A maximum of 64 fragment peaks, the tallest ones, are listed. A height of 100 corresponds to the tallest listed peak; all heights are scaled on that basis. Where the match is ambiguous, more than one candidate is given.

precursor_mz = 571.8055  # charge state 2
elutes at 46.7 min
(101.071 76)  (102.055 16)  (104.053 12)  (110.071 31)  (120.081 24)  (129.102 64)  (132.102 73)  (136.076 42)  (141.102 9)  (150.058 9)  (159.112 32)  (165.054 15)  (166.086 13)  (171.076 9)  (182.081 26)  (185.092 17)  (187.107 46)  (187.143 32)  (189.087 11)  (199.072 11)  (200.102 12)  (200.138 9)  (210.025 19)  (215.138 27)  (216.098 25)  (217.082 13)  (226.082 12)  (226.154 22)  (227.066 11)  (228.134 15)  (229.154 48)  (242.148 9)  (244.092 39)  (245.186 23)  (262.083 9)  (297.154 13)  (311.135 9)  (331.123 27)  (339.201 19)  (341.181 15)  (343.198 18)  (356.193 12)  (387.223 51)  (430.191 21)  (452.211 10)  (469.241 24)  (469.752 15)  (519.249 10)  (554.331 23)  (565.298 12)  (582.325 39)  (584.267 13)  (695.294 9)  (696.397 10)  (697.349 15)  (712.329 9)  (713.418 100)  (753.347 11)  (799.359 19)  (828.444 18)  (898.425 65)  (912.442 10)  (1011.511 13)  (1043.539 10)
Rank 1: VSQDPKDQLL 99%
Formula: C49H83N13O18 | Calculated mass: 1141.5979 Da | Mass error: -1.3 ppm | Matched intensity: 43% | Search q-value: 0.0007 | Source protein: Trifunctional enzyme subunit beta, mitochondrial (HADHB, P55084) | Taxon: Homo sapiens | Precursor neutral mass: 1141.596 Da | Order taken from the database: P5-Q8
Peak annotations:
ion	m/z
y1	132.102
y2	245.186
y6	713.418
y7	828.444
y9	1043.539
b2	187.107
b4	430.191
b8	898.425
b9	1011.511
y6-NH3	696.397
y8-H2O(2+)	469.752
b3-H2O	297.154
b7-NH3	753.347
a2	159.112
internal SQD	331.123
internal DPK	341.181
internal QDPK	469.241
internal PKDQL	582.325
Imm-Q	101.071

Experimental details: Sample origin: Homo sapiens. Sample conditions: material: prefrontal cortex, sarkosyl-insoluble filament extract; clinical group: FTLD-TDP type C; extract: sarkosyl-insoluble, chymotrypsin digest; fraction: 1. The enzyme used for digestion was chymotrypsin. Spectra were acquired by HCD fragmentation; the instrument was Q Exactive Plus.